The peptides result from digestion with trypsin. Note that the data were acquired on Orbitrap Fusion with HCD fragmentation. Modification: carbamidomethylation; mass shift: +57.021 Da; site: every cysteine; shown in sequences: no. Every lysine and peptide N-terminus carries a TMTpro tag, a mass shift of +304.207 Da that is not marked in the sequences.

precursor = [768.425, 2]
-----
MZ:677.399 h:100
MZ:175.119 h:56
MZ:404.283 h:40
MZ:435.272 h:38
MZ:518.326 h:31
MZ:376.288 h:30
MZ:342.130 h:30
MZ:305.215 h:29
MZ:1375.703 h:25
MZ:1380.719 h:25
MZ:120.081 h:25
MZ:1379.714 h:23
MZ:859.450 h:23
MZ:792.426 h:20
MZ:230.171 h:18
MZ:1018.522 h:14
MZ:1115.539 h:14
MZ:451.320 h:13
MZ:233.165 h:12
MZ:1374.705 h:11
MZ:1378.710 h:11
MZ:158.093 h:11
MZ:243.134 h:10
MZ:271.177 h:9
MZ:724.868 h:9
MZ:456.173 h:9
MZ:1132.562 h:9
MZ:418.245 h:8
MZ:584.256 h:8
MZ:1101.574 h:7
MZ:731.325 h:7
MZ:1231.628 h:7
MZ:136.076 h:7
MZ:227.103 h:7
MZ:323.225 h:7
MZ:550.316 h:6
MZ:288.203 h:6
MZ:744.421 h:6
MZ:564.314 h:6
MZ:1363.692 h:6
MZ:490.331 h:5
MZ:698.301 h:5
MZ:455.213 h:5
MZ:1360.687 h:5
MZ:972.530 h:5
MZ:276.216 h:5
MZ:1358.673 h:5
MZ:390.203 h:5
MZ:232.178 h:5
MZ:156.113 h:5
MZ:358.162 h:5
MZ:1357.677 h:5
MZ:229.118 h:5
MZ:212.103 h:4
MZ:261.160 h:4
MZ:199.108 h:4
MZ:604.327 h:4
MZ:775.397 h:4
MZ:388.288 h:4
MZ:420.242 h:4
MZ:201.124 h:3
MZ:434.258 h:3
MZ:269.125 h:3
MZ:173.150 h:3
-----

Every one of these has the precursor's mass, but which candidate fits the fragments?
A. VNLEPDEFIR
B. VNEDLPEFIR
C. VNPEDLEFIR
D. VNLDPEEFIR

The answer is C, VNPEDLEFIR. Matched b and y fragment ions: 10 for A, 10 for B, 14 for C and 10 for D.

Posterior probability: 0.99
Fragment matches:
175.119	y1+
288.203	y2+
435.272	y3+
564.314	y4+
677.399	y5+
792.426	y6+
1018.522	y8+
1132.562	y9+
404.283	b1+
518.326	b2+
744.421	b4+
859.450	b5+
972.530	b6+
1101.574	b7+
158.093	y1-NH3+
271.177	y2-NH3+
418.245	y3-NH3+
775.397	y6-NH3+
1115.539	y9-NH3+
1231.628	b8-NH3+
376.288	a1+
490.331	a2+
199.108	PE-CO internal
201.124	DL-CO internal
212.103	NP internal
227.103	PE internal
229.118	DL internal
233.165	FI-CO internal
243.134	LE internal
261.160	FI internal
342.130	PED internal
358.162	EDL internal
390.203	LEF internal
455.213	PEDL internal
456.173	NPED internal
584.256	PEDLE internal
731.325	PEDLEF internal
120.081	immonium F
305.215	tag ion